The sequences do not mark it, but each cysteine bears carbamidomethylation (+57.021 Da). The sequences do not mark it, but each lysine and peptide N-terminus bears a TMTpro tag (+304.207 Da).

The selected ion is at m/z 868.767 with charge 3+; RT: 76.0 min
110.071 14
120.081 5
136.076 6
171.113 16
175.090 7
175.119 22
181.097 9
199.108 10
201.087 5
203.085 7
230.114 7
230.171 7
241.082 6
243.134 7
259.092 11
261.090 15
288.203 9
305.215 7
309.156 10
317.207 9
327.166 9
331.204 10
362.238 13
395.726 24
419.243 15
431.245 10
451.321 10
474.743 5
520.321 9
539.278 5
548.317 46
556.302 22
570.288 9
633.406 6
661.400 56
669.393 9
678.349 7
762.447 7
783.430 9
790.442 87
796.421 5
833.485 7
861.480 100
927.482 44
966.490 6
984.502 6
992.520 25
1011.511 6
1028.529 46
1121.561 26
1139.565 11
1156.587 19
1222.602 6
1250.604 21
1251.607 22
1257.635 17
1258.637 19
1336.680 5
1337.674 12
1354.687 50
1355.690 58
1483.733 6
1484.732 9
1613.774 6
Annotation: {"y1 +R": 175.119, "y2 +L": 288.203, "y3 +M": 419.243, "y4 +H": 556.302, "y6 +NL": 783.430, "y8 +GS": 927.482, "y9 +T": 1028.529, "y10 +Q": 1156.587, "y11 +T": 1257.635, "y12 +P": 1354.687, "y13 +E": 1483.733, "b1 +G": 362.238, "b2 +W": 548.317, "b3 +L": 661.400, "b4 +E": 790.442, "b5 +A": 861.480, "b6 +M": 992.520, "b7 +E": 1121.561, "b8 +E": 1250.604, "y4-NH3": 539.278, "y9-NH3": 1011.511, "y10-NH3": 1139.565, "y10-NH3++": 570.288, "y12-H2O": 1336.680, "y12-NH3": 1337.674, "a2": 520.321, "a3": 633.406, "a4": 762.447, "a5": 833.485, "a8": 1222.602, "int PT-CO": 171.113, "int AM-CO": 175.090, "int PT-H2O": 181.097, "int PT": 199.108, "int EA": 201.087, "int AM": 203.085, "int TQ": 230.114, "int EE-H2O": 241.082, "int LE": 243.134, "int EE": 259.092, "int ME": 261.090, "int PTQ-H2O": 309.156, "int PTQ": 327.166, "immonium H": 110.071, "whole tag": 305.215, "b8 isotope": 1251.607, "y11 isotope": 1258.637, "y12 isotope": 1355.690, "y13 isotope": 1484.732}
Candidate peptides:
- GWLEAMEEPTQTGSNLHMLR, probability 99%
Modifications: only the fixed ones

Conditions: The sample comes from Homo sapiens. Experimental condition: material: cells. The digest was prepared with trypsin. Fragmentation: HCD.